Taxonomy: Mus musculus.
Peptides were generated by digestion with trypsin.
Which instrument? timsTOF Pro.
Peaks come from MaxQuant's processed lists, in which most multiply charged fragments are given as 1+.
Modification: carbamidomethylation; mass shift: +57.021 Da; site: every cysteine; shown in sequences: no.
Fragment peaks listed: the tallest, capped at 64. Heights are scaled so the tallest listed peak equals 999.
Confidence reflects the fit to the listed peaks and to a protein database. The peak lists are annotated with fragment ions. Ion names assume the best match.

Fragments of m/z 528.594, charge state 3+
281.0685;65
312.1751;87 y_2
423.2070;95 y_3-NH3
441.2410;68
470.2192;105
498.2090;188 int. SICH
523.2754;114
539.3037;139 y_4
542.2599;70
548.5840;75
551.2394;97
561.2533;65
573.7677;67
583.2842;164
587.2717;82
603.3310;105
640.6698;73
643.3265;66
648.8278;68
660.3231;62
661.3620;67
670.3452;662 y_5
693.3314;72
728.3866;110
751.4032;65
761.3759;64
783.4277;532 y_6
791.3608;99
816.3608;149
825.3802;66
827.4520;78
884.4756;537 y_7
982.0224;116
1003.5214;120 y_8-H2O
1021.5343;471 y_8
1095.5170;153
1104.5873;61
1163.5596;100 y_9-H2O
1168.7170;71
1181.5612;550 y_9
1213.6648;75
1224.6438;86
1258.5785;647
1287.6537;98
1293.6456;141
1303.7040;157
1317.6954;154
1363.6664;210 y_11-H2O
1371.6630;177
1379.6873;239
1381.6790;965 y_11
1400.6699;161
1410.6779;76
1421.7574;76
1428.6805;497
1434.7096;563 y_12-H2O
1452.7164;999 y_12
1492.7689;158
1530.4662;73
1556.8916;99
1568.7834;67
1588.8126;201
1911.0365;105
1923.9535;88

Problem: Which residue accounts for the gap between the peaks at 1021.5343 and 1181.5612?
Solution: The spacing comes out at 160.0269. That corresponds to cysteine (C) with carbamidomethylation, residue mass 160.0306.

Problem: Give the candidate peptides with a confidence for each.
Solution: MASICHTLMVQHR (confidence 99%)

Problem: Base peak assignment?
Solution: For m/z 1452.7164, the assignment is y_12: the last 12 residues (ASICHTLMVQHR), charge 1+.

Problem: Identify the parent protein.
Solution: Ubiquitin-protein ligase E3C (Ube3c, Q80U95), residues 425 to 437.

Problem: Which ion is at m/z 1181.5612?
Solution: m/z 1181.5612 is due to y_9, that is, the last 9 residues (CHTLMVQHR), charge 1+.